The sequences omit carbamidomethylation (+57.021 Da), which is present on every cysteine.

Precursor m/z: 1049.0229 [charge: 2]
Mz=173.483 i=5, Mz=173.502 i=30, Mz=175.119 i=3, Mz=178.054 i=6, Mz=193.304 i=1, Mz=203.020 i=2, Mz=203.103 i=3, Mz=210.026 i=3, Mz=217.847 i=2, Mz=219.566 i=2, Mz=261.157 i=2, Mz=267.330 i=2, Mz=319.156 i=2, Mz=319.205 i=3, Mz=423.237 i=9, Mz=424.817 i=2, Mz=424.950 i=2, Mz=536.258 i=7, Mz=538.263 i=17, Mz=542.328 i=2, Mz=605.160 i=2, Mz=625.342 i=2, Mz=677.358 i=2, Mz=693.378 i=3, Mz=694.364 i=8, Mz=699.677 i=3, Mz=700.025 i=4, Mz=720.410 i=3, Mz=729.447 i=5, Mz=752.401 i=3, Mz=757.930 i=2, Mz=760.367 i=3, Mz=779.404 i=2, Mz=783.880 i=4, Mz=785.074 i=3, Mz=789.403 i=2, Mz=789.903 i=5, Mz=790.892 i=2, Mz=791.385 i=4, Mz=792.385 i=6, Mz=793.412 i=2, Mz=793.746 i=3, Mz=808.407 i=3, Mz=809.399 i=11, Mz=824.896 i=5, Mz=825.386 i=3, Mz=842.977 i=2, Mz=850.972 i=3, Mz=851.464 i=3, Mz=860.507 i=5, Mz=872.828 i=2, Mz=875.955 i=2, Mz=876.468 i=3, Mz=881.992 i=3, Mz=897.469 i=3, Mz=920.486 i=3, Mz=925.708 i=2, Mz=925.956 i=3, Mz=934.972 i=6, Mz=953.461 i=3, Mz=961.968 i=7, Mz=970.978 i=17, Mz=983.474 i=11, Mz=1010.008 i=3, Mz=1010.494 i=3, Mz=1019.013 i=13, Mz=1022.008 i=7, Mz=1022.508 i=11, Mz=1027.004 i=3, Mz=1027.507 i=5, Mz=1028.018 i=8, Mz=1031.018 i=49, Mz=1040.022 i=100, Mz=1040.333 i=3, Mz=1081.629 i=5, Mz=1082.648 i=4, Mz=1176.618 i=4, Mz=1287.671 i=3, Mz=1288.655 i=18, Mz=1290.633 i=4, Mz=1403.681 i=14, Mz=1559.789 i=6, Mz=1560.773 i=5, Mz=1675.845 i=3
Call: VEGNLRVEYLDDRN[Deamidated]TFR
Confidence: high, 85%
Competing matches: n/a
Modifications: deamidation on N14
Elemental formula: C90H141N27O31
Calculated monoisotopic mass: 2096.0287 Da
Error: +1.2 ppm
Share of listed intensity explained: 39%
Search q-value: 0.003
Species: Homo sapiens
Measured neutral mass: 2096.031 Da
Identified fragments: 175.119 (y1); 423.237 (y3); 538.263 (y4); 694.364 (y5); 809.399 (y6); 934.972 (y15^2+); 1288.655 (b11); 1403.681 (b12); 1559.789 (b13); 961.968 (b16^2+); 791.385 (y6-H2O); 783.880 (y12-H2O^2+); 925.956 (y15-H2O^2+); 953.461 (b16-NH3^2+); 1040.022 (prec-H2O^2+)

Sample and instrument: The sample analysed here came from Homo sapiens. Sample details: material: recombinant acetylated p53 with Sirt1; genotype: p53 wild type (tetrameric), acetylated by p300; treatment: Sirt1 deacetylation with NAD+; time: 0 min after Sirt1 addition; extract: ArgC digest. Acquired with HCD fragmentation.